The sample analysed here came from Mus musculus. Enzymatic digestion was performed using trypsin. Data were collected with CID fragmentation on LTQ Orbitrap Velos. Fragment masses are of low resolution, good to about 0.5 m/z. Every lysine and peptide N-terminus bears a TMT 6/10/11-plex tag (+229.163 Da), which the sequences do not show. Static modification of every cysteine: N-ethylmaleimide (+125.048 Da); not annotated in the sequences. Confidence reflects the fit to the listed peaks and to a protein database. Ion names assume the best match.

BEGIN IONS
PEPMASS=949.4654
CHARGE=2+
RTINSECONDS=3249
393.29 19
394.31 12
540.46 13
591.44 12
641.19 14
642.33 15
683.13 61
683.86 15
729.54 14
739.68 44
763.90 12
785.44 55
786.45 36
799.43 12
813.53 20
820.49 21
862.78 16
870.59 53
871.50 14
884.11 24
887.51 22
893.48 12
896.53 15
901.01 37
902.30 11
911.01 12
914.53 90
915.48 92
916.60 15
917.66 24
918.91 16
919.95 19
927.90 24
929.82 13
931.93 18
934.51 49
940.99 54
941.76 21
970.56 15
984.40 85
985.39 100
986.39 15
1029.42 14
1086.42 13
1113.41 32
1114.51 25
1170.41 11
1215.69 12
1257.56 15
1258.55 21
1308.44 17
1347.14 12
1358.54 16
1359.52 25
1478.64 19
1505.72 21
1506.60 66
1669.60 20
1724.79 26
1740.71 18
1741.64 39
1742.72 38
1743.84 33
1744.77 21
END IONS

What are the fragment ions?
914.53 -> y8; 984.40 -> b5; 683.13 -> b9++; 785.44 -> y7; 786.45 -> y7 isotope; 1113.41 -> b6; 1114.51 -> b6 isotope; 1505.72 -> y12; 393.29 -> b1; 1358.54 -> y11; 896.53 -> y8-H2O; 1257.56 -> y10; 1029.42 -> y9; 641.19 -> b3; 540.46 -> b2; 591.44 -> y5; 1170.41 -> b7

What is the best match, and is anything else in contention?
YFTCDEGHGIFVR (99%)